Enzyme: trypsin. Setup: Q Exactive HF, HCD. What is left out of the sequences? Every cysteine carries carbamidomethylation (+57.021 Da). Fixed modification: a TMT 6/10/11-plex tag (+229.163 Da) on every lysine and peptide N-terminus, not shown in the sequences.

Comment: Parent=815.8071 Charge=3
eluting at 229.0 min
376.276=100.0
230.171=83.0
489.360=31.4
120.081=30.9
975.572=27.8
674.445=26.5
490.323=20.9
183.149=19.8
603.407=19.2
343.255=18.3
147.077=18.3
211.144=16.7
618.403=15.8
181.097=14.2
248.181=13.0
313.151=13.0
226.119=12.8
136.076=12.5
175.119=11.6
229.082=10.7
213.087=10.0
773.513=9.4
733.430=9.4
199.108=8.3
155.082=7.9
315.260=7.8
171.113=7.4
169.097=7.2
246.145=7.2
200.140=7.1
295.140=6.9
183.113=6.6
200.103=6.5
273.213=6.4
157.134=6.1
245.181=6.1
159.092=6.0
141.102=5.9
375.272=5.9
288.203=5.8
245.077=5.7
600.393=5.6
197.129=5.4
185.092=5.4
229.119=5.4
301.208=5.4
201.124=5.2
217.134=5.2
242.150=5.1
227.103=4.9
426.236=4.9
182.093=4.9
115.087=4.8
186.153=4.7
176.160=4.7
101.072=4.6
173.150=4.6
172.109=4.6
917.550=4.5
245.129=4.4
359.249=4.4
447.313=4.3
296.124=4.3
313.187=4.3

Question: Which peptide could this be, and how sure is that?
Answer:
1. LFIAVSDPTNIQALDEIK 0.99

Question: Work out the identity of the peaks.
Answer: 101.072 = imm. Q, 120.081 = imm. F, 171.113 = internal-AV, 172.109 = internal-QA-CO, 181.097 = internal-PT-H2O, 185.092 = internal-DP-CO, 199.108 = internal-PT, 200.103 = internal-QA, 201.124 = internal-LD-CO, 213.087 = internal-DP, 229.119 = internal-LD, 230.171 = cleaved tag, 242.150 = internal-IQ, 245.077 = internal-DE, 245.181 = y2^2, 295.140 = internal-PTN-H2O, 313.151 = internal-PTN, 313.187 = internal-IQA, 315.260 = a1, 343.255 = b1, 359.249 = y1-NH3, 376.276 = y1, 426.236 = internal-PTNI, 489.360 = y2, 490.323 = b2, 600.393 = y3-H2O, 603.407 = b3, 618.403 = y3, 674.445 = b4, 733.430 = y4, 773.513 = b5, 917.550 = y6, 975.572 = b7

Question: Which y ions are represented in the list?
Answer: y1, y2, y3, y4 and y6.

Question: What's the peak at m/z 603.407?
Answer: The annotation at m/z 603.407 is b3, which stands for the first 3 residues (LFI), charge 1+.

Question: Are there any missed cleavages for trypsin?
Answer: Zero missed sites.

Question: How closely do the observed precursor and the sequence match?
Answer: Error +2.6 ppm vs. calculated m/z 815.8050.